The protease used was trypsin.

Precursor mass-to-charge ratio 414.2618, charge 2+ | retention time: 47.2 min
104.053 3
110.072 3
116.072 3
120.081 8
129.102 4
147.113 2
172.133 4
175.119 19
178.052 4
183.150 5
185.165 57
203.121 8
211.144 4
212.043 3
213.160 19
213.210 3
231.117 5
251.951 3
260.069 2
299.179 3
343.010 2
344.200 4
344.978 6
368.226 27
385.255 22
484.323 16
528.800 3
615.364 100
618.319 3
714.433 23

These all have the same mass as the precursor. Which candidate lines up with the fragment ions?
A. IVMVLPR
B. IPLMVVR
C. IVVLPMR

A, IVMVLPR. Matched b and y ion counts: 7 for A, 3 for B and 4 for C.

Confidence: very high, 98%
Fragment assignments: 104.053 -> Imm-M | 175.119 -> y1 | 183.150 -> LP-CO internal | 185.165 -> a2 | 203.121 -> VM-CO internal | 211.144 -> LP internal | 213.160 -> b2 | 231.117 -> VM internal | 344.200 -> b3 | 368.226 -> y3-NH3 | 385.255 -> y3 | 484.323 -> y4 | 615.364 -> y5 | 714.433 -> y6